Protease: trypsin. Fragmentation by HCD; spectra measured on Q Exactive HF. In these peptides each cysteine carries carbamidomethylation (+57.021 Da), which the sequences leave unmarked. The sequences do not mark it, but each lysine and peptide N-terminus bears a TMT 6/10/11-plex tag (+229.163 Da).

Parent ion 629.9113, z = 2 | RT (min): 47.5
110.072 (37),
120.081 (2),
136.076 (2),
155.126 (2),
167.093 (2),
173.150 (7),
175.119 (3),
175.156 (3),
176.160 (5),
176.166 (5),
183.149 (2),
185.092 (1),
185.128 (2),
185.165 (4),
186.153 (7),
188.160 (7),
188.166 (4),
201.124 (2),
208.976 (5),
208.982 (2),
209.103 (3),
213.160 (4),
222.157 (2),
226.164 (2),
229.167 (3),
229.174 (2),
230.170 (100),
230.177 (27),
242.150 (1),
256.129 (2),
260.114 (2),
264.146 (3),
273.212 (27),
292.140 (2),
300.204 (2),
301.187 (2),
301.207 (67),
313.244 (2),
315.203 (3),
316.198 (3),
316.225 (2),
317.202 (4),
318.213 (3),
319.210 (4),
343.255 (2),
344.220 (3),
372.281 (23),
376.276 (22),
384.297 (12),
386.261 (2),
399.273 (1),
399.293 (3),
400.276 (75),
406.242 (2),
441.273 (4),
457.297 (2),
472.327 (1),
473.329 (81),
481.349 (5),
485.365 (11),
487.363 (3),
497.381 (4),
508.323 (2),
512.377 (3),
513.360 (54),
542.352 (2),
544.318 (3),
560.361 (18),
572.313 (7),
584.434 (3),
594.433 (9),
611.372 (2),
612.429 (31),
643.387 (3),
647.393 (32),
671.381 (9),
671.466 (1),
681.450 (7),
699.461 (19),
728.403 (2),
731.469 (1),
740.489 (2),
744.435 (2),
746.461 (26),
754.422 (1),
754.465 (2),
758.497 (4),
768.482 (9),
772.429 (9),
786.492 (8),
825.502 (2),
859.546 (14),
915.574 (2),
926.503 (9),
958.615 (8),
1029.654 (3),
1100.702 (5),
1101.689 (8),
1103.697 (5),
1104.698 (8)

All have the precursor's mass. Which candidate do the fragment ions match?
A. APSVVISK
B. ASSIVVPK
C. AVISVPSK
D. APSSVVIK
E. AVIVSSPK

It is E, AVIVSSPK. Totals of matched b and y ions: 3 for A, 6 for B, 9 for C, 5 for D and 13 for E.

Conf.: 99%
Ions assigned:
- int(SP), 185.092
- int(VI-CO), 185.165
- int(VI), 213.160
- intact tag, 230.170
- a1+, 273.212
- b1+, 301.207
- a2+, 372.281
- y1+, 376.276
- b2+, 400.276
- y2+, 473.329
- a3+, 485.365
- b3+, 513.360
- y3-H2O+, 542.352
- y3+, 560.361
- a4+, 584.434
- b4+, 612.429
- y4+, 647.393
- a5+, 671.466
- b5-H2O+, 681.450
- b5+, 699.461
- y5+, 746.461
- a6+, 758.497
- b6-H2O+, 768.482
- b6+, 786.492
- y6+, 859.546
- y7+, 958.615